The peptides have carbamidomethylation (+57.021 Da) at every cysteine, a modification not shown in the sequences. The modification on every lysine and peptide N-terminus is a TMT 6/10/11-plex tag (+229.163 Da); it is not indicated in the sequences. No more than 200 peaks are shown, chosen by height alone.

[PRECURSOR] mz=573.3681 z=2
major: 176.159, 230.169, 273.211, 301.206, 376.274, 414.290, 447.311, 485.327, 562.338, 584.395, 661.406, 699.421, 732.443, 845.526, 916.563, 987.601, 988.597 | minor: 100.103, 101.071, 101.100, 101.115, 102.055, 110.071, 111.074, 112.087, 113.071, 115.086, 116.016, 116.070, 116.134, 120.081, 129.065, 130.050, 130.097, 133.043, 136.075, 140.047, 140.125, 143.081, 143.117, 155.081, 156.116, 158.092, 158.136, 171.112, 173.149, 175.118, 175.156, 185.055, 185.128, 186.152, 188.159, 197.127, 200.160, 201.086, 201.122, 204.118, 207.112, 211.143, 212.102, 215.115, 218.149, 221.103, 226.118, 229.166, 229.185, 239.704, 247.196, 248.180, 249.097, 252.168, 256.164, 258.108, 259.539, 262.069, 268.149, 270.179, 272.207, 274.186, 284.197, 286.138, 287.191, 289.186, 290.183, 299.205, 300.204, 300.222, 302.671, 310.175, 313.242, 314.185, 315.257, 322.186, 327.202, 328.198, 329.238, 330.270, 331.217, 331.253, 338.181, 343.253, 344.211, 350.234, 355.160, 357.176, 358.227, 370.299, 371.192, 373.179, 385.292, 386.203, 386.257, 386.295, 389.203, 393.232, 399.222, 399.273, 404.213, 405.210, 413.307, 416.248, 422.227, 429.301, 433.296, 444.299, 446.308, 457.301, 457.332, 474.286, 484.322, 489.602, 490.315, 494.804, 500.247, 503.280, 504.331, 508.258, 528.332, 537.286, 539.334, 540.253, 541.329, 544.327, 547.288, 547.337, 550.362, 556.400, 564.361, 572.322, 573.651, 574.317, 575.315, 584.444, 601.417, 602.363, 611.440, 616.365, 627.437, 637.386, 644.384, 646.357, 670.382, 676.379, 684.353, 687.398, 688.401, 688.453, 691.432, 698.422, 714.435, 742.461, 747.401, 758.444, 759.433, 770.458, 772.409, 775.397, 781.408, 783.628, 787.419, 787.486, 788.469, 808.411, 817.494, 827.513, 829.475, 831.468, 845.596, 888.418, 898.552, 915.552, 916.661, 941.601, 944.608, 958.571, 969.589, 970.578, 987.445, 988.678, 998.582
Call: ALAVDAK (prob. 0.99)
Modifications: only the fixed ones | Chemical formula: C46[13C]8H94N10[15N]2O14 | Theoretical neutral mass: 1144.7222 Da | Error: -0.4 ppm | Intensity explained: 64% | Backbone bonds with an ion: 6 of 6 | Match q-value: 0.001 | Protein match: Exosome complex component RRP45 (NEMVEDRAFT_v1g106193, A7S657) | Residues: 246-252 | Protein's organism: Nematostella vectensis | Order taken from the database: none
Assigned peaks: 230.169 cleaved tag, 447.311 y2, 301.206 b1, 699.421 b5, 485.327 b3, 414.290 b2, 562.338 y3, 732.443 y5, 376.274 y1, 273.211 a1, 584.395 b4, 845.526 y6, 661.406 y4, 386.295 a2, 770.458 b6, 457.332 a3, 564.361 prec-H2O++, 556.400 a4, 185.128 internal-LA, 544.327 y3-H2O, 286.138 internal-AVD, 399.222 internal-LAVD, 742.461 a6, 171.112 internal-AV, 143.117 internal-AV-CO, 714.435 y5-H2O, 429.301 y2-H2O, 827.513 y6-H2O, 644.384 y4-NH3, 357.176 internal-AVDA, 284.197 internal-LAV

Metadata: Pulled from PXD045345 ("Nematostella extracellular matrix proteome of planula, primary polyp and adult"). Sampled organism(s): Nematostella vectensis. Experimental condition: material: decellularized mesoglea (extracellular matrix). Digested with trypsin. Instrument = Q Exactive.